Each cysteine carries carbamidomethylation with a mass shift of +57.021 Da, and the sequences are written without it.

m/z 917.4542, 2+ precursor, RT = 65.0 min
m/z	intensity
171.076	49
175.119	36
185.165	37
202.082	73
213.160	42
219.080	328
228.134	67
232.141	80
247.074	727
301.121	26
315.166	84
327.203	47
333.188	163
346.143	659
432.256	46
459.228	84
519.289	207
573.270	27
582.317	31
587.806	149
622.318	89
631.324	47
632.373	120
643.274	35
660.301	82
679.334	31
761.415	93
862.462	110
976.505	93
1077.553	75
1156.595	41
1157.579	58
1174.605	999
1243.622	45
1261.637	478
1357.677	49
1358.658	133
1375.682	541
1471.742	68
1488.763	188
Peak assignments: 175.119 (y_1+); 232.141 (y_2+); 333.188 (y_3+); 432.256 (y_4+); 519.289 (y_5+); 632.373 (y_6+); 761.415 (y_7+); 862.462 (y_8+); 976.505 (y_9+); 1077.553 (y_10+); 1174.605 (y_11+); 587.806 (y_11++); 1261.637 (y_12+); 631.324 (y_12++); 1375.682 (y_13+); 1488.763 (y_14+); 247.074 (b_2+); 346.143 (b_3+); 459.228 (b_4+); 573.270 (b_5+); 660.301 (b_6+); 1156.595 (y_11-H2O+); 1157.579 (y_11-NH3+); 1243.622 (y_12-H2O+); 622.318 (y_12-H2O++); 1357.677 (y_13-H2O+); 1358.658 (y_13-NH3+); 679.334 (y_13-H2O++); 1471.742 (y_14-NH3+); 643.274 (b_6-NH3+); 219.080 (a_2+); 185.165 (VL-CO internal); 202.082 (NS internal); 213.160 (VL internal); 228.134 (LN internal); 315.166 (LNS internal); 327.203 (VLN internal)
Top candidate: DMVLNSPTNTEISVTGR, 0.99
Modified residues: none; Chemical formula: C75H128N22O29S; Theoretical neutral mass: 1832.8938 Da; Precursor error: +0.0 ppm; Matched intensity: 98%; Species: Dicentrarchus labrax; Precursor neutral mass: 1832.894 Da; Order not fixed by the main ion series: D1-M2

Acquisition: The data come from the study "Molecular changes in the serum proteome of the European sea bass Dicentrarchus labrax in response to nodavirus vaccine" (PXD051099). The origin of the sample is Dicentrarchus labrax. Experimental condition: material: blood serum. Proteins were proteolysed with trypsin. Recorded on Orbitrap Exploris 480.